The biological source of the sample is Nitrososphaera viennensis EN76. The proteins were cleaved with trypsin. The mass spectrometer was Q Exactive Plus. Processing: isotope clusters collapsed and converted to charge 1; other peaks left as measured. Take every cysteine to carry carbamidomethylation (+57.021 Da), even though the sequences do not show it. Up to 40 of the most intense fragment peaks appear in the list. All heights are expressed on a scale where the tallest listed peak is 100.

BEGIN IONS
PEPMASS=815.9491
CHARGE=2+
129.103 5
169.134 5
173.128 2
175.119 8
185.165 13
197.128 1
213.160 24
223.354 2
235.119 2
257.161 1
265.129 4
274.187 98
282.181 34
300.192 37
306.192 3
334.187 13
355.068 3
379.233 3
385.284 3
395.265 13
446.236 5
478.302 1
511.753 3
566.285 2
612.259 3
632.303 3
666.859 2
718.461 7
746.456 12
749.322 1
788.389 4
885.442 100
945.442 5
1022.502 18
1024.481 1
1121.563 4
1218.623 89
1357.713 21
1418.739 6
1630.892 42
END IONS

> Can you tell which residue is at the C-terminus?
That is arginine (R).

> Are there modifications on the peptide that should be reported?
Modifications to report: none.

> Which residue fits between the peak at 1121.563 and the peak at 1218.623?
Spacing 97.060 -> proline (P), residue mass 97.053.

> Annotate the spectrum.
175.119 → y1 +R
274.187 → y2 +V
446.236 → y4 +GD
632.303 → y6 +GE
788.389 → y8 +GV
885.442 → y9 +P
1022.502 → y10 +H
511.753 → y10 2+
1121.563 → y11 +V
1218.623 → y12 +P
1418.739 → y14 +SL
213.160 → b2 +VL
300.192 → b3 +S
746.456 → b7
1357.713 → b14
257.161 → y2-NH3
282.181 → b3-H2O
395.265 → b4-H2O
185.165 → a2
718.461 → a7
1630.892 → precursor
169.134 → PV-CO internal
197.128 → PV internal
235.119 → HP internal
334.187 → PVH internal

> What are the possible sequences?
VLSLPVHPGVGEGDVR (0.99)

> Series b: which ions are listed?
b2, b3, b7 and b14.

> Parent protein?
Putative PLP-dependent glutamine-scyllo-inositol transaminase (NVIE_023850, A0A060HT36), residues 341 to 356.

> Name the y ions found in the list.
y1, y2, y4, y6, y8, y9, y10, y11, y12 and y14.

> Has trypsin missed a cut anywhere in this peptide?
No, none.